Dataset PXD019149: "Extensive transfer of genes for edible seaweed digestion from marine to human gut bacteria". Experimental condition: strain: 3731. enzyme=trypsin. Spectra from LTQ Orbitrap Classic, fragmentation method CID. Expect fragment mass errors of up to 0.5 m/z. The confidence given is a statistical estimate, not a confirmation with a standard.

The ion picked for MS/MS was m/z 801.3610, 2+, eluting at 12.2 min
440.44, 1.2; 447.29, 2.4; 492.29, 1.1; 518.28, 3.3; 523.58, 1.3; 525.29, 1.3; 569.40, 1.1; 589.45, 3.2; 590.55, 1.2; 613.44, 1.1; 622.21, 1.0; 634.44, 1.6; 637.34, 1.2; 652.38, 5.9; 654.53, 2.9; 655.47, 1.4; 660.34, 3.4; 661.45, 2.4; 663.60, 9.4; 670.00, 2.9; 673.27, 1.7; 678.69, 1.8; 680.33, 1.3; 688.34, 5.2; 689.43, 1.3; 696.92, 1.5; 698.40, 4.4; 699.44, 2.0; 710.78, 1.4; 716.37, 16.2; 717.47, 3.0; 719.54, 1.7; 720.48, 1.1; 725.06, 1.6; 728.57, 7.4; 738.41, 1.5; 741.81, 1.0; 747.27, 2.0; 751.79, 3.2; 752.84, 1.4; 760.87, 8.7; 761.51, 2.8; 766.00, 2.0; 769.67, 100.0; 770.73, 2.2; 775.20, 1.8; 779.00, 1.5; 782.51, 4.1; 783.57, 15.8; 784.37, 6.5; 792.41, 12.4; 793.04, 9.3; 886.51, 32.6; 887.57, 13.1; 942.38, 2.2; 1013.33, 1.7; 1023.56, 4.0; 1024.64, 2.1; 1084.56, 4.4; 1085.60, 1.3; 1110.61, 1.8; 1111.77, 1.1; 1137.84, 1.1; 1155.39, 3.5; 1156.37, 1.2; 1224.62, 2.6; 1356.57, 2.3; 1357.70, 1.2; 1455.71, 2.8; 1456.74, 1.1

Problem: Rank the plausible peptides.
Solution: M(ox)ETNSHPEAAASNVK - 99%

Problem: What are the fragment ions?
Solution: 447.29 y4, 518.28 y5, 589.45 y6, 660.34 y7, 886.51 y9, 1023.56 y10, 663.60 y13(2+), 716.37 b6, 942.38 b8, 1084.56 b10, 1155.39 b11, 1356.57 b13, 1455.71 b14, 698.40 b6-H2O, 688.34 a6, 792.41 precursor-H2O(2+), 590.55 y6 iso1, 699.44 b6-H2O iso1, 717.47 b6 iso1, 887.57 y9 iso1, 1024.64 y10 iso1, 1085.60 b10 iso1, 1156.37 b11 iso1, 1357.70 b13 iso1, 1456.74 b14 iso1

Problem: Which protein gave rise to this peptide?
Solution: Mobilization protein MbpC (mbpC, A0A139L179), residues 1 to 15.

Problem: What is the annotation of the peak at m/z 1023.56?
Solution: Ion y10 is the peak at m/z 1023.56: the last 10 residues (HPEAAASNVK), charge 1+.

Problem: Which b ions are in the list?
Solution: b6, b8, b10, b11, b13 and b14.